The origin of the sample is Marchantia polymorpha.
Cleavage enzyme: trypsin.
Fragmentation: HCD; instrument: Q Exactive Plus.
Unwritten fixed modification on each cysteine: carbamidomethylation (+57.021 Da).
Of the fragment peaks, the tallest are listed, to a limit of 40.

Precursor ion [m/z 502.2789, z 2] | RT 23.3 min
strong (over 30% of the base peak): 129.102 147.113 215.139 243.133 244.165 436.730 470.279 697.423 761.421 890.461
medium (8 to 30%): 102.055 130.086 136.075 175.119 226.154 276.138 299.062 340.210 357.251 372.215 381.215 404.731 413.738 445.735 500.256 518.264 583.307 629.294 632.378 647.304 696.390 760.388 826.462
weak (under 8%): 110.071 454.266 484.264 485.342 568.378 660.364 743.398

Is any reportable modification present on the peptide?
Yes, the peptide carries oxidation on M4.

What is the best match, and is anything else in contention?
{"LEEM[+15.9949]KLPK": "confident, 99%"}

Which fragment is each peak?
102.055: immonium E | 129.102: y1-H2O | 130.086: y1-NH3 | 147.113: y1 | 215.139: a2 | 226.154: y2-H2O | 243.133: b2 | 244.165: y2 | 276.138: int(M[+15.9949]K) | 357.251: y3 | 381.215: y6 2+ | 413.738: y7-CH4SO 2+ | 436.730: y7-H2O 2+ | 445.735: y7 2+ | 470.279: parent-CH4SO 2+ | 485.342: y4 | 518.264: int(EM[+15.9949]KL) | 568.378: y5-CH4SO | 583.307: b5-CH4SO | 629.294: b5-H2O | 632.378: y5 | 647.304: b5 | 696.390: b6-CH4SO | 697.423: y6-CH4SO | 760.388: b6 | 761.421: y6 | 826.462: y7-CH4SO | 890.461: y7

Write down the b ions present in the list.
b2, b5 and b6.